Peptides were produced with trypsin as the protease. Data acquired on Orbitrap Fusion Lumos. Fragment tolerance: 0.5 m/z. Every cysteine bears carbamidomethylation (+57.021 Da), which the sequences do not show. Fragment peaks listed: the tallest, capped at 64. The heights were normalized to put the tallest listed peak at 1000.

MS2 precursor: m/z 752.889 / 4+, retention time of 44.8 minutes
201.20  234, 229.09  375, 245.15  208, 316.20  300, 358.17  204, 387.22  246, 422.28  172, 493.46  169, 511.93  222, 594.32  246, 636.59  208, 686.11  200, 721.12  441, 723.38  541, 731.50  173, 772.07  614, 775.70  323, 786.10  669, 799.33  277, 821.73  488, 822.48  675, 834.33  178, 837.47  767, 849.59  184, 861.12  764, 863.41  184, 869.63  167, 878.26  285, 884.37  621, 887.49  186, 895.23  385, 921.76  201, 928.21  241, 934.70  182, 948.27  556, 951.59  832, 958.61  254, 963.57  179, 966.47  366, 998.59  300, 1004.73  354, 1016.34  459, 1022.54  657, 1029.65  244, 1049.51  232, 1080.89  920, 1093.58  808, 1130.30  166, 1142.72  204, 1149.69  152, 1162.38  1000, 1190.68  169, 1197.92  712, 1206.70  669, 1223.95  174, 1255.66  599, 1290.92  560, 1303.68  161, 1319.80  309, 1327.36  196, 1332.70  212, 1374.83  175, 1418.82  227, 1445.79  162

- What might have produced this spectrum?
  1. IDEAADAYEELLEKVILAAEVETAM[Oxidation]KK | 99%

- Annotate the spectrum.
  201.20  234 a2, 229.09  375 b2, 245.15  208 ?, 316.20  300 ?, 358.17  204 b3, 387.22  246 ?, 422.28  172 y3, 493.46  169 ?, 511.93  222 y9²⁺, 594.32  246 y5, 636.59  208 ?, 686.11  200 ?, 721.12  441 y19³⁺, 723.38  541 y6, 731.50  173 ?, 772.07  614 ?, 775.70  323 ?, 786.10  669 ?, 799.33  277 ?, 821.73  488 ?, 822.48  675 y7, 834.33  178 ?, 837.47  767 y22³⁺, 849.59  184 ?, 861.12  764 y23³⁺, 863.41  184 ?, 869.63  167 ?, 878.26  285 ?, 884.37  621 ?, 887.49  186 ?, 895.23  385 y16²⁺, 921.76  201 ?, 928.21  241 ?, 934.70  182 ?, 948.27  556 ?, 951.59  832 y8 or y17²⁺, 958.61  254 b17²⁺, 963.57  179 ?, 966.47  366 ?, 998.59  300 ?, 1004.73  354 ?, 1016.34  459 y18²⁺, 1022.54  657 y9, 1029.65  244 b19²⁺, 1049.51  232 ?, 1080.89  920 y19²⁺, 1093.58  808 y10, 1130.30  166 ?, 1142.72  204 ?, 1149.69  152 ?, 1162.38  1000 y20²⁺, 1190.68  169 ?, 1197.92  712 y21²⁺, 1206.70  669 y11, 1223.95  174 ?, 1255.66  599 y22²⁺, 1290.92  560 y23²⁺, 1303.68  161 ?, 1319.80  309 y12, 1327.36  196 ?, 1332.70  212 ?, 1374.83  175 ?, 1418.82  227 y13, 1445.79  162 ?

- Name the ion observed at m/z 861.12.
  The identity of the m/z 861.12 peak is y23³⁺: the last 23 residues (ADAYEELLEKVILAAEVETAMKK), charge 3+.

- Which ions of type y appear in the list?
  y3, y5, y6, y7, y9, y10, y11, y12, y13, y16, y18, y19, y20, y21, y22 and y23.

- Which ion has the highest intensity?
  At m/z 1162.38 the ion is y20²⁺, which denotes the last 20 residues (YEELLEKVILAAEVETAMKK), charge 2+.

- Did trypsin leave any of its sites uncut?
  The chain stayed uncut after K14 and K26, which makes 2.